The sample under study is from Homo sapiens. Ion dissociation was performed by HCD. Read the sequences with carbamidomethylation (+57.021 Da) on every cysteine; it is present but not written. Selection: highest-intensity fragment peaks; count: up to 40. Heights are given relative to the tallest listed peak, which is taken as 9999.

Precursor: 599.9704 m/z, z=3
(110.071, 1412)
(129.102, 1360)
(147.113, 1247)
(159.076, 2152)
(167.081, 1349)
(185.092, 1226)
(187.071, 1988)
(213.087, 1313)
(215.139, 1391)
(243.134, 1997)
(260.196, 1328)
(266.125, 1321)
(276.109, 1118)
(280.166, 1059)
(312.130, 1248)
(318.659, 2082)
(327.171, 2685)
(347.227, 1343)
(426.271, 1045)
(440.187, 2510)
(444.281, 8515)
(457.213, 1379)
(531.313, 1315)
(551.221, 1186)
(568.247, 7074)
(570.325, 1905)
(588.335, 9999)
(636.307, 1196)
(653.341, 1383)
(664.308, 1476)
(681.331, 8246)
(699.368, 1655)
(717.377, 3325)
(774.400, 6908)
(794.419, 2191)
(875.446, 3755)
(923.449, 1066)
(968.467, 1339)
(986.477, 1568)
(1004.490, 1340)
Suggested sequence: SSHQQILETGEGSPSLK (prob. 99%)
Mods: none
Molecular formula: C75H124N22O29
Precursor error: -0.6 ppm
Organism: Homo sapiens
Residues whose order the peaks leave open: S1-H3
Fragment assignments:
588.335	y6
444.281	y4
681.331	b6
568.247	b5
774.400	y8
875.446	y9
717.377	y7
440.187	b4
794.419	b7
159.076	internal TG
243.134	internal LE
187.071	internal GE
570.325	y6-H2O
699.368	y7-H2O
986.477	y10-H2O
664.308	b6-NH3
110.071	Imm-H
215.139	internal LE-CO
653.341	a6
129.102	y1-H2O
167.081	internal SP-H2O
347.227	y3
1004.490	y10
260.196	y2
266.125	internal HQ
531.313	y5
312.130	b3
147.113	y1
185.092	internal SP
551.221	b5-NH3
923.449	b8
426.271	y4-H2O